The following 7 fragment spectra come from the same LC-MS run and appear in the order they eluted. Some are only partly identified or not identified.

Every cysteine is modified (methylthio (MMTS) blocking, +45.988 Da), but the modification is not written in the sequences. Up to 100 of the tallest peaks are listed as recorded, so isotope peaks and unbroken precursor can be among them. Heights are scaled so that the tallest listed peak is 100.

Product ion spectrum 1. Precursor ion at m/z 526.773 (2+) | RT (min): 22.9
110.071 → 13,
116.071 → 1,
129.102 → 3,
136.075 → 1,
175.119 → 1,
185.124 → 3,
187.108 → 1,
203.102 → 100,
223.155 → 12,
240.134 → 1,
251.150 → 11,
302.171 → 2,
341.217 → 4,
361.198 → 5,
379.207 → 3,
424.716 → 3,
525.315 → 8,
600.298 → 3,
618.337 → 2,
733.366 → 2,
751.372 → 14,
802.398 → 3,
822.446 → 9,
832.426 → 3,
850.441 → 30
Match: HIQKEDVPS
Reliability: 0.98
Cleavages seen: 4 of 8
Peak annotations: 110.071 Imm-H, 203.102 y2, 223.155 a2, 251.150 b2, 302.171 y3, 361.198 b3-18, 379.207 b3, 618.337 b5-18, 733.366 b6-18, 751.372 b6, 802.398 y7, 822.446 a7, 832.426 b7-18, 850.441 b7

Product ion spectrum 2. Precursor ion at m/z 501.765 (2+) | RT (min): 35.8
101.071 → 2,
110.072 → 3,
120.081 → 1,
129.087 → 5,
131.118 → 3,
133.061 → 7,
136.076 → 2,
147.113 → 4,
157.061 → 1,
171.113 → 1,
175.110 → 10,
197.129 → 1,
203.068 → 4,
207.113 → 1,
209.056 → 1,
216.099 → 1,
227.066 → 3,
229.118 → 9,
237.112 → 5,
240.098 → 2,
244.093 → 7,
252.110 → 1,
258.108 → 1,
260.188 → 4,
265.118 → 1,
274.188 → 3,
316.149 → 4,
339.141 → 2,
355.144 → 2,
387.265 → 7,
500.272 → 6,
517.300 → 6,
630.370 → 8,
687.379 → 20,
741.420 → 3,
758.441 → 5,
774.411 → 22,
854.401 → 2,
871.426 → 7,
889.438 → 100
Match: IN[+0.9840]SGQDLVR
Reliability: 0.35
Runners-up: IN[+0.9840]SGQDIVR - 0.30; LN[+0.9840]SGQDLVR - 0.30
These differ only by I and L, which have the same mass.
Peak annotations, taking the likeliest candidate: 101.071 Imm-Q, 203.068 int N[+0.9840]S, 216.099 int QD-28, 229.118 b2, 244.093 int QD, 274.188 y2, 316.149 b3, 687.379 y6, 774.411 y7, 871.426 y8-18, 889.438 y8

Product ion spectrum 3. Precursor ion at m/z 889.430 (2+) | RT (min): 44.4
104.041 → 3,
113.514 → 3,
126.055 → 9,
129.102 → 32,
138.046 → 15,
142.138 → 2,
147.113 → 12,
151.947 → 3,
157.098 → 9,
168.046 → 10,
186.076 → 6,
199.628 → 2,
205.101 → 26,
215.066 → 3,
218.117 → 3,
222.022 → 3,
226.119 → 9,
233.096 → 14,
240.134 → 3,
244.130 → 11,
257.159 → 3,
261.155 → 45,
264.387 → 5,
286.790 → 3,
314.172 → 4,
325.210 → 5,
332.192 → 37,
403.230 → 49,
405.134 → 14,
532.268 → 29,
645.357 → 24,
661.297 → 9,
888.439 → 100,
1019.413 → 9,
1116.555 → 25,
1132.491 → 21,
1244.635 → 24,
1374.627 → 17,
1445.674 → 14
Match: TMGDQKDDQILEAANK via the M+1 peak
Reliability: 0.99
Cleavages seen: 10 of 15
Peak annotations: 129.102 y1-18, 147.113 y1, 205.101 a2, 233.096 b2, 244.130 y2-17, 257.159 int QK, 261.155 y2, 314.172 int LEA, 332.192 y3, 403.230 y4, 532.268 y5, 645.357 y6, 661.297 b6, 1019.413 b9, 1116.555 y10, 1132.491 b10, 1244.635 y11, 1374.627 b12, 1445.674 b13

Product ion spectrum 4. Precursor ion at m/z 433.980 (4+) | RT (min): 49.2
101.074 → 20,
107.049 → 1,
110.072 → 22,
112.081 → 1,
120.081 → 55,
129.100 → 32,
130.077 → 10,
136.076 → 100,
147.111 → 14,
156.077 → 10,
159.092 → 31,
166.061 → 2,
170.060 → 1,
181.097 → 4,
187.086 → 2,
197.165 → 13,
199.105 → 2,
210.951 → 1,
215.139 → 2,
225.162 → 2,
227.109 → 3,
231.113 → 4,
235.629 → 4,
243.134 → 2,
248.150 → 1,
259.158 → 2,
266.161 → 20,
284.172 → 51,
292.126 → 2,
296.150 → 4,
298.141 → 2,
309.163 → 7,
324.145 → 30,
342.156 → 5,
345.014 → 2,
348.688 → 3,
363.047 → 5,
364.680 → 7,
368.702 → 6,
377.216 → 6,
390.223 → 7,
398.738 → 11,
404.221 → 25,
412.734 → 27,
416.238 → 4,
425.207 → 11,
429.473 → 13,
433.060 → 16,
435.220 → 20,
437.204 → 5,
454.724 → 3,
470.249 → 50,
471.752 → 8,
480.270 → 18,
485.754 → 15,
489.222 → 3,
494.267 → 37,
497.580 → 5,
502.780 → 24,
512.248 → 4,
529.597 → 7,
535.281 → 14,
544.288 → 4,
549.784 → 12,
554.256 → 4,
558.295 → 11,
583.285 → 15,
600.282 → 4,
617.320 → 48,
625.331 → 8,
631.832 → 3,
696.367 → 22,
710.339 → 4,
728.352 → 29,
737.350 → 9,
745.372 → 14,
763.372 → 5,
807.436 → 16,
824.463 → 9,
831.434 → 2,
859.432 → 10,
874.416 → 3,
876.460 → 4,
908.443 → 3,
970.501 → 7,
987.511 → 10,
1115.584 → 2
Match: KIERPEAYQFWHK via the M+1 peak
Reliability: 0.99
Cleavages seen: 8 of 12
Peak annotations: 110.072 Imm-H, 120.081 Imm-F, 136.076 Imm-Y, 147.111 y1, 159.092 Imm-W, 215.139 int IE-28, 225.162 b2-17, 235.629 y3^2+, 243.134 int IE, 266.161 y2-18, 284.172 y2, 296.150 int WH-28, 298.141 int PEA, 309.163 y4^2+, 324.145 int WH, 364.680 y5-17^2+, 368.702 b6-17^2+, 377.216 b6^2+, 404.221 b7-17^2+, 412.734 b7^2+, 429.473 p-17^4+, 454.724 y6^2+, 470.249 y3, 485.754 b8-17^2+, 494.267 b8^2+, 497.580 y11^3+, 512.248 int ERPE, 549.784 b9-17^2+, 558.295 b9^2+, 617.320 y4, 631.832 b10^2+, 728.352 y5-17, 737.350 y11-17^2+, 745.372 y5, 807.436 b7-17, 824.463 b7, 908.443 y6, 970.501 b8-17, 1115.584 b9

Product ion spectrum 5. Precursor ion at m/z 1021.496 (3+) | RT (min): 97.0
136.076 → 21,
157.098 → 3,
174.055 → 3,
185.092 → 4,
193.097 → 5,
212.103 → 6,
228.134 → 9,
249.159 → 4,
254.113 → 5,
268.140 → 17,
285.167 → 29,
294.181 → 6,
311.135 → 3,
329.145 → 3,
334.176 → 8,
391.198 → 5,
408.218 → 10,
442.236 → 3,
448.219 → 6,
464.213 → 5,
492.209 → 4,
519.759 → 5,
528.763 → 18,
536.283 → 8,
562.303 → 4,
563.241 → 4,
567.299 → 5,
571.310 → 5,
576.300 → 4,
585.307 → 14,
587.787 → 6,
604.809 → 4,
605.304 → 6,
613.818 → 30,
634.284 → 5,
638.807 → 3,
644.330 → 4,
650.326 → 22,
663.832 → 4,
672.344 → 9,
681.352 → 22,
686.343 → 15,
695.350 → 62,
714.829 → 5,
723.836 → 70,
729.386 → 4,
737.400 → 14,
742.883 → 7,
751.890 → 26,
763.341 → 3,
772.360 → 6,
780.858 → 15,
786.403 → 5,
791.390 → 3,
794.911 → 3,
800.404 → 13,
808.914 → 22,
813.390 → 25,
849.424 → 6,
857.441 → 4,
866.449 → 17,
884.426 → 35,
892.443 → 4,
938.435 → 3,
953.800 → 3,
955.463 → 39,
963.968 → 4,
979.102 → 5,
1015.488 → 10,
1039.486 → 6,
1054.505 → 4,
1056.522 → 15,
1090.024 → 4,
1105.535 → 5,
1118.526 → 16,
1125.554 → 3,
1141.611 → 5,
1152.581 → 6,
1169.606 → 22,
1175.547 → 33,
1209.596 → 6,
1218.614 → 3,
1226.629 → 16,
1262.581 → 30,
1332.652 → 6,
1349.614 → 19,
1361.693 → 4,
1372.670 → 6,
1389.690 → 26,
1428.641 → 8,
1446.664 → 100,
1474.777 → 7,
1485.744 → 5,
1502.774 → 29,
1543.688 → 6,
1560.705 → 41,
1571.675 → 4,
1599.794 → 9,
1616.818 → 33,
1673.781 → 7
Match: QRPGQGLEW[+3.9949]IGRIAPGSGSTYYNEM[+15.9949]FK
Reliability: 0.25
Runners-up: QRPGQGLEW[+3.9949]IGRIAP[+15.9949]GSGSTYYNEMFK - 0.15; other - 0.60
Positional isomers that this scan does not fully resolve.
Peak annotations, taking the likeliest candidate: 136.076 Imm-Y, 268.140 b2-17, 285.167 b2, 294.181 y2, 519.759 b9-18^2+, 528.763 b9^2+, 567.299 b5, 576.300 b10-18^2+, 585.307 b10^2+, 604.809 b11-18^2+, 605.304 b11-17^2+, 613.818 b11^2+, 737.400 b7, 849.424 b8-17, 866.449 b8, 938.435 y17-18^2+, 1015.488 p-18^3+, 1039.486 b9-17, 1056.522 b9, 1090.024 y19-18^2+, 1141.611 a10, 1152.581 b10-17, 1169.606 b10, 1209.596 b11-17, 1226.629 b11

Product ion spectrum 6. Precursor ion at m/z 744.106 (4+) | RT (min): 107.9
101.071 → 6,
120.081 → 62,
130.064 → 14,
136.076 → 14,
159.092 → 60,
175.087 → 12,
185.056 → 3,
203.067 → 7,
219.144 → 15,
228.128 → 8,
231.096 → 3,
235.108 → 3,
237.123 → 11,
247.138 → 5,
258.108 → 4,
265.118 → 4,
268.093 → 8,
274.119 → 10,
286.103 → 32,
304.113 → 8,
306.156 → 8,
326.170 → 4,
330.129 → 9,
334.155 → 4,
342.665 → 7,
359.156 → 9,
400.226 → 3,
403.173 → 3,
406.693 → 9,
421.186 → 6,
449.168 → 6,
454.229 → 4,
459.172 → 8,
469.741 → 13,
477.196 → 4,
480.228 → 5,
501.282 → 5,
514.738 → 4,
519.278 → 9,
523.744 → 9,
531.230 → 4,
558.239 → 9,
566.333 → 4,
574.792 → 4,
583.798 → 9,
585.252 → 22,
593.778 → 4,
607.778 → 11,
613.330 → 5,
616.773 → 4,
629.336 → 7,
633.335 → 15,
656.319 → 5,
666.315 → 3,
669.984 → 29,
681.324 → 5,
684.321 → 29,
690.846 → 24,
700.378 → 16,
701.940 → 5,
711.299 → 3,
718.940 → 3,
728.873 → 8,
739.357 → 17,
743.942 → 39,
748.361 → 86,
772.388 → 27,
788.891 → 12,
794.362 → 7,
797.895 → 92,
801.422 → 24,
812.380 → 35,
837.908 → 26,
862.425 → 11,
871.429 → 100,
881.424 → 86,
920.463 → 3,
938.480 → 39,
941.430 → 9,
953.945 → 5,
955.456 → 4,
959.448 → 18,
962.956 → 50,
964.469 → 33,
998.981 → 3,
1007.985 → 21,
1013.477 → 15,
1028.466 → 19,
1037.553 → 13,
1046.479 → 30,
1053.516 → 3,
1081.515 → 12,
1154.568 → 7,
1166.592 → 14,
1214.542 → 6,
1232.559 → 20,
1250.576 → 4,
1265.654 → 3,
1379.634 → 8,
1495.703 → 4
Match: KDDPEVQFSWFVDDVEVHTAQTQPR
Reliability: 0.99
Cleavages seen: 19 of 24
Peak annotations: 101.071 Imm-Q, 120.081 Imm-F, 159.092 Imm-W, 235.108 int FS, 274.119 int SW, 326.170 int PEV, 330.129 int VDD, 334.155 int WF, 342.665 b6^2+, 359.156 b3, 400.226 y3, 406.693 b7^2+, 421.186 int FSW, 454.229 int PEVQ, 459.172 int DDVE, 469.741 y8^2+, 477.196 int FVDD, 480.228 b8^2+, 501.282 y4, 514.738 b9-18^2+, 519.278 y9^2+, 523.744 b9^2+, 574.792 y10-18^2+, 583.798 y10^2+, 585.252 b5, 607.778 b10-18^2+, 629.336 y5, 633.335 y11^2+, 666.315 b6-18, 684.321 b6, 690.846 y12^2+, 700.378 y6, 739.357 y13-18^2+, 748.361 y13^2+, 788.891 y14-18^2+, 794.362 b7-18, 797.895 y14^2+, 801.422 y7, 812.380 b7, 862.425 y15-18^2+, 871.429 y15^2+, 920.463 y8-18, 938.480 y8, 941.430 b8-18, 955.456 y16-18^2+, 959.448 b8, 964.469 y16^2+, 998.981 y17-18^2+, 1007.985 y17^2+, 1028.466 b9-18, 1037.553 y9, 1046.479 b9, 1081.515 y18^2+, 1166.592 y10, 1214.542 b10-18, 1232.559 b10, 1265.654 y11, 1379.634 b11, 1495.703 y13

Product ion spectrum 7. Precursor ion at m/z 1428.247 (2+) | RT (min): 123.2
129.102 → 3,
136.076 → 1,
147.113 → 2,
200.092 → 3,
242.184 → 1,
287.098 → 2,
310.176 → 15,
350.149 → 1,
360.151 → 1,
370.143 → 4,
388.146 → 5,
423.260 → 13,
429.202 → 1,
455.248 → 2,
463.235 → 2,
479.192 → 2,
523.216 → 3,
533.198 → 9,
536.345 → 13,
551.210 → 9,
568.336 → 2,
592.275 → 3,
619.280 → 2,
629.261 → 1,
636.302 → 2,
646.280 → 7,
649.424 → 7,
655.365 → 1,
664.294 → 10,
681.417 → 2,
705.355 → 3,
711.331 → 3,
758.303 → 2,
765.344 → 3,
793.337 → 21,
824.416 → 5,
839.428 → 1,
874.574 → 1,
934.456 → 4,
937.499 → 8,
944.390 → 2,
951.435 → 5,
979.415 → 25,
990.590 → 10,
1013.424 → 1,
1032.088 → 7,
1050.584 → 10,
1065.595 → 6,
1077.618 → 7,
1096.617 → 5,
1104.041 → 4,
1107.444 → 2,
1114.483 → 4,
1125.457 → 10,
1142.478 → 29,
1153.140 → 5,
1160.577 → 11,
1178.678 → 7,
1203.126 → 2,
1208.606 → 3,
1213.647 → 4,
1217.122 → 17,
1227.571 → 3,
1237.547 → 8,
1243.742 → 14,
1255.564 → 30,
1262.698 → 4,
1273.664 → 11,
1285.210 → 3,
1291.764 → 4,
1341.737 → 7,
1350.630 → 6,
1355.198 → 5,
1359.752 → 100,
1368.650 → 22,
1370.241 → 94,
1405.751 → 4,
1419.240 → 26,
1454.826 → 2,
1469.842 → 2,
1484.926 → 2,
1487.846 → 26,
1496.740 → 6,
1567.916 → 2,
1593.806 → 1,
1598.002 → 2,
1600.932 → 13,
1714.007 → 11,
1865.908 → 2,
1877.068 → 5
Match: no peptide assigned

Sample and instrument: The digestion used trypsin. The spectra were recorded on LTQ Orbitrap Elite.